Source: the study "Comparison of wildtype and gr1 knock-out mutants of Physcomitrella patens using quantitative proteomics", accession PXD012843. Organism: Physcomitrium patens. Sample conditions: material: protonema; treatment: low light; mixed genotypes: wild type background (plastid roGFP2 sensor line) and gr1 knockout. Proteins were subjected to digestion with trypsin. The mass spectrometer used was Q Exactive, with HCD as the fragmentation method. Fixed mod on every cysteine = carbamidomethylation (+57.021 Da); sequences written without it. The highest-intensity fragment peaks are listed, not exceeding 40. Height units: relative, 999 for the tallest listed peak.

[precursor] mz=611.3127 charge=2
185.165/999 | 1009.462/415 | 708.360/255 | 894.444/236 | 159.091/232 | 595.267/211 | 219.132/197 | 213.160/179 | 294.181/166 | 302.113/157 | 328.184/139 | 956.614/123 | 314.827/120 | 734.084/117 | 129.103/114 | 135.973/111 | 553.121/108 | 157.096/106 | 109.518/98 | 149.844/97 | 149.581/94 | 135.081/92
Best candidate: IVDWLADDFK
Match confidence: 99%
Molecular formula: C58H84N12O17; Theoretical neutral mass: 1220.6077 Da; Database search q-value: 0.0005; Species: Physcomitrium patens; Observed mass: 1220.611 Da; Order not fixed by the main ion series: I1-V2, A6-D8, F9-K10
Fragment matches:
185.165/999 [a2] | 1009.462/415 [y8] | 708.360/255 [y6] | 894.444/236 [y7] | 159.091/232 [Imm-W] | 595.267/211 [y5] | 219.132/197 [?] | 213.160/179 [b2] | 294.181/166 [y2] | 302.113/157 [int DW] | 328.184/139 [b3] | 956.614/123 [?] | 314.827/120 [?] | 734.084/117 [?] | 129.103/114 [y1-H2O] | 135.973/111 [?] | 553.121/108 [?] | 157.096/106 [?] | 109.518/98 [?] | 149.844/97 [?] | 149.581/94 [?] | 135.081/92 [?]